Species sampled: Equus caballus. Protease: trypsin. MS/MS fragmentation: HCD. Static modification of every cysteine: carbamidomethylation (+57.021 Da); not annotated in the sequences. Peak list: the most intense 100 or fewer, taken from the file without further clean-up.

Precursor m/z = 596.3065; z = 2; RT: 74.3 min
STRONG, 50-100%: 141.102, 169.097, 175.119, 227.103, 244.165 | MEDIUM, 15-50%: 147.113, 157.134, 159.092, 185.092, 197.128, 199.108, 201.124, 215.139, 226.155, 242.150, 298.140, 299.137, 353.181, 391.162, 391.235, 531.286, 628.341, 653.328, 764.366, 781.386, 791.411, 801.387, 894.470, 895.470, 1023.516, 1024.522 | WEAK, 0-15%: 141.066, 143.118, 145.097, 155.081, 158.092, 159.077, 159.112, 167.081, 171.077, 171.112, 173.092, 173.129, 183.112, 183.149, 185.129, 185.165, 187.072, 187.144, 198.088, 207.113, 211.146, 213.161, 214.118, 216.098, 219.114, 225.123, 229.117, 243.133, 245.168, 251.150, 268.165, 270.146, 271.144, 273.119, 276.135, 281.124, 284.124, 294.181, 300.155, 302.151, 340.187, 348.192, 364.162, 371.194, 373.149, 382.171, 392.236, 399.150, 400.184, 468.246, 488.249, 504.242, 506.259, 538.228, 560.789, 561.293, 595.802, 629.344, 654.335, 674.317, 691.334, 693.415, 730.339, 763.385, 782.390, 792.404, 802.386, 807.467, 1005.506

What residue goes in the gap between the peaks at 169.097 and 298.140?
Measured gap 129.043 versus residue mass 129.043: a match to glutamate (E).

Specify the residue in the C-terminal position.
K, that is, lysine.

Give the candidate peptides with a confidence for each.
APEIQFDFPK [very high, 99%]

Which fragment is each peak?
244.17 y2
141.10 a2
169.10 b2
147.11 y1
894.47 y7
298.14 b3
391.24 y3
1023.52 y8
781.39 y6
653.33 y5
226.16 y2-H2O
895.47 y7 M+1
391.16 internal QFD
764.37 y6-NH3
1024.52 y8 M+1
801.39 b7
353.18 internal EIQ-H2O
506.26 y4
782.39 y6 M+1
340.19 internal PEI
245.17 y2 M+1
468.25 internal PEIQ
654.34 y5 M+1
763.39 y6-H2O
270.15 a3
730.34 internal PEIQFD
560.79 y9(2+)
488.25 y4-H2O
802.39 b7 M+1
371.19 internal EIQ
1005.51 y8-H2O
538.23 internal QFDF
392.24 y3 M+1
504.24 internal IQFD

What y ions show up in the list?
y1, y2, y3, y4, y5, y6, y7, y8 and y9.

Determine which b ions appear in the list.
b2, b3 and b7.

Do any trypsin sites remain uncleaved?
No missed cleavages.

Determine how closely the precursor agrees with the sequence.
A theoretical m/z of 596.3059 puts the error at +1.1 ppm.